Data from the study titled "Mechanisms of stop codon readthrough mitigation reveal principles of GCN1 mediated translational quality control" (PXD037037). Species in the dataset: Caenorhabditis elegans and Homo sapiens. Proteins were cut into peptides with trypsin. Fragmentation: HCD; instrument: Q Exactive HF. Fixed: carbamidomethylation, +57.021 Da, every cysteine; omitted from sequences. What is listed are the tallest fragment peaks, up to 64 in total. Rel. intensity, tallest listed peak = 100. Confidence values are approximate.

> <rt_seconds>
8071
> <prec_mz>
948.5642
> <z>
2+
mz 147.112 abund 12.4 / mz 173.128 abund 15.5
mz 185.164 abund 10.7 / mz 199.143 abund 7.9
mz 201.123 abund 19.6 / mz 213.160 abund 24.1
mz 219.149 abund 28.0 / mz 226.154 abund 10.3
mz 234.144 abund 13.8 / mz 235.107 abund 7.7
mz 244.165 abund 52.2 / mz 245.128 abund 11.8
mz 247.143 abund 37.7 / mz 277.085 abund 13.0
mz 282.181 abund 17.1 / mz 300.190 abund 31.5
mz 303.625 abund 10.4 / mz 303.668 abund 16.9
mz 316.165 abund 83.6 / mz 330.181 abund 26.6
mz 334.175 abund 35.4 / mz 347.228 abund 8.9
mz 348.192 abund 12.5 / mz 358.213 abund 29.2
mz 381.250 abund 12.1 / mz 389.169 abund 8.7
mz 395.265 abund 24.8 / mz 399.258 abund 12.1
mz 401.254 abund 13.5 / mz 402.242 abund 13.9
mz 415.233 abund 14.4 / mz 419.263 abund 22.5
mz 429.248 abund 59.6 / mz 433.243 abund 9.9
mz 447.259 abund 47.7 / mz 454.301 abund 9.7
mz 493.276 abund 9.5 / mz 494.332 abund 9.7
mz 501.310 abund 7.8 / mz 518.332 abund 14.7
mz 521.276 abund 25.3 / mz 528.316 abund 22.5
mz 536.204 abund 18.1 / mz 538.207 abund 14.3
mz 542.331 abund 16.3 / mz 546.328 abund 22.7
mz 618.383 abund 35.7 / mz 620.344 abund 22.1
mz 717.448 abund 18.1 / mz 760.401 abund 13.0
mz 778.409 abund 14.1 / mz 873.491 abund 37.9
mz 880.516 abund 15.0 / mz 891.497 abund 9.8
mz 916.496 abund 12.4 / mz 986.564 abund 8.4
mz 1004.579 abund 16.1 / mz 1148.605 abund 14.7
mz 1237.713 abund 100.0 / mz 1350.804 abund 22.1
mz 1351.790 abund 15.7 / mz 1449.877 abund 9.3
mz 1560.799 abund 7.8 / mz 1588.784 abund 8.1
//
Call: VFSIVIPFLYVGTLISK
Posterior probability: 99%
Mods: none
Formula: C95H150N18O22
Calculated monoisotopic mass: 1895.1172 Da
Error: -1.8 ppm
Backbone bonds with an ion: 11 of 16
Protein: Essential MCU regulator, mitochondrial (SMDT1, Q9H4I9)
Protein positions: 70-86
Protein's organism: Homo sapiens
Order not shown by the fragments: V1-F2, P7-L9, G12-L14
Ion assignments: 147.11 y1; 173.13 int. SI-28; 185.16 int. IV-28; 201.12 int. SI; 213.16 int. IV; 219.15 a2; 234.14 y2; 235.11 int. FS; 245.13 int. PF; 247.14 b2; 282.18 int. SIV-18; 300.19 int. SIV; 316.17 b3-18; 330.18 int. FSI-18; 334.18 b3; 347.23 y3; 348.19 int. FSI; 358.21 int. IPF; 419.26 a4; 429.25 b4-18; 433.24 int. LYVG; 447.26 b4; 518.33 a5; 521.28 int. PFLY; 528.32 b5-18; 546.33 b5; 618.38 y6; 620.34 int. PFLYV; 717.45 y7; 880.52 y8; 1237.71 y11; 1350.80 y12; 1449.88 y13